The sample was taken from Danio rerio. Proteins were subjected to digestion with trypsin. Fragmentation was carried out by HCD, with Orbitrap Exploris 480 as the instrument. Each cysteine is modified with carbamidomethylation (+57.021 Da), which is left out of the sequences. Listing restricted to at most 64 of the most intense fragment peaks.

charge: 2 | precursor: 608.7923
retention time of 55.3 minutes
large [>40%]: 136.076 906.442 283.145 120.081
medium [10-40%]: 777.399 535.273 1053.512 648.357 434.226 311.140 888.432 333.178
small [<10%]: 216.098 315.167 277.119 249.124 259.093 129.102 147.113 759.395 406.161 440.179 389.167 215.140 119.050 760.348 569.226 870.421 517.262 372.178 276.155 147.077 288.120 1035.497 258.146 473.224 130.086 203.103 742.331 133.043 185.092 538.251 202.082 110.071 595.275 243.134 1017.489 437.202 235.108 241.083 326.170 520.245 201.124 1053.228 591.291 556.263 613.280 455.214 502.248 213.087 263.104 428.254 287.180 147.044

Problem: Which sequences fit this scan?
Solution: YFEEITTGEK (confident)

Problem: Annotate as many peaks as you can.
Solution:
120.081	imm F
129.102	y1-H2O
130.086	y1-NH3
136.076	imm Y
147.113	y1
185.092	int. TT-H2O
203.103	int. TT
215.140	int. IT
241.083	int. EE-H2O
243.134	int. EI
249.124	int. FE-CO
258.146	y2-H2O
259.093	int. EE
276.155	y2
277.119	int. FE
283.145	a2
288.120	int. TGE
311.140	b2
315.167	y3-H2O
333.178	y3
372.178	int. EEI
389.167	int. TTGE
406.161	int. FEE
434.226	y4
440.179	b3
473.224	int. EEIT
517.262	y5-H2O
535.273	y5
569.226	b4
648.357	y6
759.395	y7-H2O
777.399	y7
888.432	y8-H2O
906.442	y8
1035.497	y9-H2O
1053.512	y9

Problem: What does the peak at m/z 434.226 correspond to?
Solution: Peak m/z 434.226 -> y4: the last 4 residues (TGEK), charge 1+.

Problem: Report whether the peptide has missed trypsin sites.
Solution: There are none.